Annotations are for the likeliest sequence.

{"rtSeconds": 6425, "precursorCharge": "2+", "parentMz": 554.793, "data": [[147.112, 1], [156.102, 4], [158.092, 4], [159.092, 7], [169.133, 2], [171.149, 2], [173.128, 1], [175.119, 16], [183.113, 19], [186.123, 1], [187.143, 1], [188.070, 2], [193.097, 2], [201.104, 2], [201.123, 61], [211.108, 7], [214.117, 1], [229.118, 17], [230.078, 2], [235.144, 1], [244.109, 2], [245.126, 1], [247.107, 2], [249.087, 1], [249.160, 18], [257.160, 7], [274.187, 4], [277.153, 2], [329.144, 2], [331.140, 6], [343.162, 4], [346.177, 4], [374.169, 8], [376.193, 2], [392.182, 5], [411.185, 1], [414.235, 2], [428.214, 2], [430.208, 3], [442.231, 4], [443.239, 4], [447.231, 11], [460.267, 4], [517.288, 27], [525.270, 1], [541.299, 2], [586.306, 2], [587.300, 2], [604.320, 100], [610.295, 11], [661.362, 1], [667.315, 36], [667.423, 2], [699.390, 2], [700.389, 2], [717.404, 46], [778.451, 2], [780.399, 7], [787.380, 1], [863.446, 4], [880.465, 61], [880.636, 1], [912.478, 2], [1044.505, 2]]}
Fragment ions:
158.092 → y1-17
159.092 → immonium W
175.119 → y1
201.123 → a2
211.108 → b2-18
229.118 → b2
244.109 → int. GW
249.160 → int. YL-28
257.160 → y2-17
274.187 → y2
277.153 → int. YL
331.140 → int. SGW
374.169 → b3-18
392.182 → b3
430.208 → int. SGWV
443.239 → y3-17
460.267 → y3
517.288 → y4
586.306 → y5-18
604.320 → y5
699.390 → y6-18
717.404 → y6
863.446 → y7-17
880.465 → y7
Peptide call: EVYLSGWVR
Certainty: 0.99
Not ruled out: nothing close
Intensity explained: 73%
Bond coverage: 7 of 8
Protein: Asparagine--tRNA ligase (asnS, Q6MP15)
Location: 71-79
Species: Bdellovibrio bacteriovorus
Measured neutral mass: 1107.571 Da
Order not shown by the fragments: E1-V2

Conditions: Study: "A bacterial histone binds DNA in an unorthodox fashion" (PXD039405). The sample: organism: Bdellovibrio bacteriovorus; material: cells; extract: whole cell extract; method: Q Exactive, HCD, 120 min gradient. Digestion of the proteins employed trypsin. The spectra were recorded with HCD fragmentation.